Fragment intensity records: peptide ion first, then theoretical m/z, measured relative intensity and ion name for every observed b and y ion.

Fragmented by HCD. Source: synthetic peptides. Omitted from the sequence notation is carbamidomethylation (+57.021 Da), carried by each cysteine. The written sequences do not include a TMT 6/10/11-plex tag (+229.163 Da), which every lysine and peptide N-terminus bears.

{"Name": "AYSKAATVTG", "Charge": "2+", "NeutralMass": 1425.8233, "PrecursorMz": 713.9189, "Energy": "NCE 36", "moz": [177.087,276.155,301.207,464.271,490.302,525.821,551.303,576.345,625.879,676.403,876.535,908.561,963.567,1050.635,1126.631,1151.682], "abundance": [7,2,24,11,21,54,6,100,52,25,3,3,6,2,5,3], "annotation": ["y2","y3","b1","b2","b5^2","b6^2","b3","b7^2","b8^2","b9^2","y7","b4","y8","b6","y9","b7"]}

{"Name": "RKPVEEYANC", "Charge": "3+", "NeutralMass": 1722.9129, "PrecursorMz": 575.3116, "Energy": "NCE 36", "moz": [179.048,293.091,364.129,372.268,386.271,470.329,534.850,599.371,680.903,716.422,773.443], "abundance": [75,24,2,10,4,5,24,100,88,57,62], "annotation": ["y1","y2","y3","b2^2","b1","b4^2","b5^2","b6^2","b7^2","b8^2","b9^2"]}

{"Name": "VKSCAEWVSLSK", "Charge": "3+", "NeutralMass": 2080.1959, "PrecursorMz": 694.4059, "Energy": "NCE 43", "moz": [329.239,343.752,376.276,387.268,463.308,467.283,502.802,567.323,576.392,660.363,663.424,686.497,709.897,753.413,762.492,773.529,933.559,948.572,1004.596,1077.614,1133.639], "abundance": [15,5,37,7,65,29,29,100,25,20,73,7,6,4,21,3,2,8,6,2,12], "annotation": ["b1","b2^2","y1","b3^2","y2","b4^2","b5^2","b6^2","y3","b7^2","y4","b2","b8^2","b9^2","y5","b3","b4","y6","b5","y7","b6"]}

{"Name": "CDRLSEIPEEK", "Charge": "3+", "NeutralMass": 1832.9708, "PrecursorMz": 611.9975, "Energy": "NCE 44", "moz": [253.163,331.168,366.210,376.276,387.710,390.201,431.226,495.747,505.228,505.318,530.790,552.289,600.816,634.361,661.329,665.337,729.858,731.414,861.445,990.488,1060.572,1103.572,1173.656,1329.667], "abundance": [3,41,19,79,6,25,20,100,55,70,2,11,6,49,8,10,3,94,3,32,3,5,2,2], "annotation": ["y2^2","b3^2","y4^2","y1","b4^2","b1","b5^2","b6^2","b2","y2","y7^2","b7^2","b8^2","y3","b3","b9^2","b10^2","y4","b5","b6","y7","b7","y8","b9"]}

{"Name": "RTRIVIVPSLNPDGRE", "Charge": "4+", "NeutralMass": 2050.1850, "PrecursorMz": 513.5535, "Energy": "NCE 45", "moz": [148.060,252.840,285.862,287.135,304.162,322.214,323.557,344.156,356.580,361.183,378.756,386.271,388.931,428.290,444.215,476.210,484.832,534.366,573.263,582.893,626.409,643.420,682.951,687.306,739.972,800.390,855.573,968.657,1067.725,1251.810], "abundance": [5,2,3,34,1,8,6,3,7,100,6,4,2,32,16,37,54,54,63,14,30,1,3,11,2,1,2,4,3,1], "annotation": ["y1","b4^3","b5^3","y5^2","y2","b3^2","b6^3","y6^2","b7^3","y3","b4^2","b1","b8^3","b5^2","y8^2","y4","b6^2","b7^2","y5","b8^2","b9^2","b3","b10^2","y6","b11^2","y7","b5","b6","b7","b9"]}

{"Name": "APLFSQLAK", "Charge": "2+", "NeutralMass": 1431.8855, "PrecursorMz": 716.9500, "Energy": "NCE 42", "moz": [301.207,376.276,398.260,447.313,511.344,560.397,658.413,688.456,745.445,775.488,873.503,922.556,986.587,1132.693], "abundance": [100,77,14,49,24,25,13,10,7,18,8,8,4,6], "annotation": ["b1","y1","b2","y2","b3","y3","b4","y4","b5","y5","b6","y6","b7","y8"]}

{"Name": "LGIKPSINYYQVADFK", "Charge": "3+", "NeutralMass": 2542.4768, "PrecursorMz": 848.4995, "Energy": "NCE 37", "moz": [343.254,376.276,400.276,435.812,484.339,513.360,523.344,527.855,584.397,638.371,641.418,709.408,722.950,804.482,808.477,868.511,870.618,918.045,936.535,953.564,1011.077,1016.069,1054.703,1099.599,1101.122,1167.786,1262.662,1281.829,1376.705,1444.893,1673.874], "abundance": [28,50,14,34,2,18,95,34,21,36,100,75,73,47,45,70,22,9,21,5,9,5,4,21,6,4,6,8,8,6,7], "annotation": ["b1","y1","b2","b4^2","b5^2","b3","y2","b6^2","b7^2","y3","b8^2","y4","b9^2","b10^2","y5","b11^2","b4","b12^2","y6","b13^2","b14^2","y13^2","b6","y7","y15^2","b7","y8","b8","y9","b9","y12"]}

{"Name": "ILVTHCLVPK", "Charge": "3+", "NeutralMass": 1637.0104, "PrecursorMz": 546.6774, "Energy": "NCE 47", "moz": [237.168,343.254,376.276,397.260,456.338,473.328,477.276,555.407,572.397,656.454,685.481,793.513], "abundance": [3,29,35,14,48,100,5,49,7,64,1,4], "annotation": ["y2^2","b1","y1","b5^2","b2","y2","b6^2","b3","y3","b4","y4","b5"]}

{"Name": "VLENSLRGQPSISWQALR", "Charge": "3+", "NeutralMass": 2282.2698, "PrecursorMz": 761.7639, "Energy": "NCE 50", "moz": [175.119,288.203,329.239,442.323,487.299,521.316,529.293,571.365,613.856,662.383,673.378,685.408,705.899,756.426,760.410,762.441,772.440,805.957,873.494,885.524,960.526,1057.579,1098.647,1242.659], "abundance": [100,13,71,39,10,5,5,48,17,4,9,43,14,2,13,4,28,2,6,12,9,22,3,7], "annotation": ["y1","y2","b1","b2","y4","b7^2","y9^2","b3","b9^2","b10^2","y5","b4","b11^2","y13^2","y6","b12^2","b5","b13^2","y7","b6","y8","y9","b8","y11"]}

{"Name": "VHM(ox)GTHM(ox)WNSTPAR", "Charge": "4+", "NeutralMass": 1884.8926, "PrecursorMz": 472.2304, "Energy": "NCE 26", "moz": [172.108,175.119,222.632,233.652,246.156,303.492,307.170,329.239,343.209,352.504,414.530,416.209,444.257,452.544,454.734,466.298,481.555,489.727,515.238,528.252,531.289,558.256,621.292,637.291,645.331,678.313,710.808,721.829,771.402,831.411], "abundance": [15,12,2,11,3,2,7,7,100,11,8,4,16,24,24,11,15,3,2,18,35,4,6,6,20,21,5,8,3,6], "annotation": ["y3^2","y1","y4^2","b2^2","y2","b6^3","b3^2","b1","y3","b7^3","b8^3","y7^2","y4","b9^3","b6^2","b2","b10^3","y8^2","b11^3","b7^2","y5","y9^2","b8^2","y11^2","y6","b9^2","y12^2","b10^2","b5","y7"]}

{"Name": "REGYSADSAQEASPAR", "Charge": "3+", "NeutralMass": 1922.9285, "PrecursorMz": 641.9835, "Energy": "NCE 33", "moz": [175.119,193.639,258.161,286.671,343.209,368.203,379.693,411.719,430.241,447.238,501.278,504.751,548.267,583.786,630.321,647.815,712.336,735.399,747.855,758.379,791.371,829.416,875.416,893.468,916.448,1008.495,1031.475,1166.564], "abundance": [12,1,3,1,10,2,2,5,12,5,28,100,21,20,32,30,24,1,11,16,11,6,4,1,20,3,3,2], "annotation": ["y1","b1^2","b2^2","b3^2","y3","b4^2","y7^2","b5^2","y4","b6^2","y5","b7^2","b8^2","b9^2","y6","b10^2","b11^2","b4","b12^2","y7","b13^2","y8","b15^2","b6","y9","b7","y10","b9"]}

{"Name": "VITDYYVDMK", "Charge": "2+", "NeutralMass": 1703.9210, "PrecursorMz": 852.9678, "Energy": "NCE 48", "moz": [329.239,376.276,442.323,507.316,543.370,622.343,658.397,721.412,821.461,884.475,984.524], "abundance": [100,22,23,27,7,5,41,3,6,1,2], "annotation": ["b1","y1","b2","y2","b3","y3","b4","y4","b5","y5","b6"]}

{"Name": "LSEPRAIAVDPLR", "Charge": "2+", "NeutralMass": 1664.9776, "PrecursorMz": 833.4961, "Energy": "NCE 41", "moz": [175.119,288.203,343.254,385.256,430.286,534.324,554.335,559.329,641.372,812.483,1067.641,1166.709,1281.736], "abundance": [42,2,7,100,6,1,3,12,10,2,1,1,14], "annotation": ["y1","y2","b1","y3","b2","b8^2","y10^2","b3","b10^2","b5","b8","b9","b10"]}